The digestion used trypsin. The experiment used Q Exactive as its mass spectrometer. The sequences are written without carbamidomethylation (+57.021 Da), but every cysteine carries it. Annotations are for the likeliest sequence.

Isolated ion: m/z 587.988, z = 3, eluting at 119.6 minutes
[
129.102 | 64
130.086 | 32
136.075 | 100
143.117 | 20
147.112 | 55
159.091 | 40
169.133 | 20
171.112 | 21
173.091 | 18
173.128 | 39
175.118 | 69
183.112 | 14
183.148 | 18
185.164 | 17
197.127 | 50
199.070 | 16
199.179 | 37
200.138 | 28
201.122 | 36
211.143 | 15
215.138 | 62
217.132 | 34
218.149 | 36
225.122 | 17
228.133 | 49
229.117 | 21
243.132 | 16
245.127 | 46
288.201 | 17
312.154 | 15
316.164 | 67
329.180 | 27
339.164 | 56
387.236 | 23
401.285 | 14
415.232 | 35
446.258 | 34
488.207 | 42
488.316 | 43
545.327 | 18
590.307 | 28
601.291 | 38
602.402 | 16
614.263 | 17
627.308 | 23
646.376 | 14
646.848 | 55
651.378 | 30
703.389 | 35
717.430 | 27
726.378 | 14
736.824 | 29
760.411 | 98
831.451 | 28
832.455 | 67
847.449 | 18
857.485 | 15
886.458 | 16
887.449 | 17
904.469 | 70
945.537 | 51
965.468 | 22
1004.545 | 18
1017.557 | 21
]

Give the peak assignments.
175.118,y1
288.201,y2
401.285,y3
488.316,y4
651.378,y5
590.307,y9^2
646.848,y10^2
703.389,y11^2
760.411,y12^2
243.132,b2
225.122,b2-18
339.164,b3-18
215.138,a2
329.180,a3
136.075,imm(Y)

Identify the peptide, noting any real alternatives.
ELNLIRDEQYSLLR
How sure: 0.99
Looks chimeric with: ESIPFAVIGSNTVVEAK, 3+, precursor 587.65. Ions: y1 147.112, y2 218.149, y4 446.258, y5 545.327, y6 646.376, y8 847.449, y9 904.469, y10 1017.557